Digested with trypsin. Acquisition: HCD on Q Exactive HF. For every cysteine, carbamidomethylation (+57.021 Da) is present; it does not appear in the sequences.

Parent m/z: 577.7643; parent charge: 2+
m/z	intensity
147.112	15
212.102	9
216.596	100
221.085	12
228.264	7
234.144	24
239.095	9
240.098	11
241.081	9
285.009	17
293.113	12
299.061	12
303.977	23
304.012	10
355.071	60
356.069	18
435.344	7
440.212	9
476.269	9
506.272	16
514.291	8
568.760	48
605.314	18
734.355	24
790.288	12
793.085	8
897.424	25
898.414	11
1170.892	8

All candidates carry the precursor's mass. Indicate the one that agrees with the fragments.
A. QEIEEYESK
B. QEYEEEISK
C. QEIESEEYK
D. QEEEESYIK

B (QEYEEEISK). Counting the matched b and y ions gives 3 for A, 6 for B, 2 for C and 2 for D.

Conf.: near certain
Interpreted peaks: 147.112 is y1; 234.144 is y2; 240.098 is b2-H2O; 241.081 is b2-NH3; 440.212 is y7-H2O^2+; 476.269 is y4; 568.760 is precursor-H2O^2+; 605.314 is y5; 734.355 is y6; 790.288 is b6-H2O; 897.424 is y7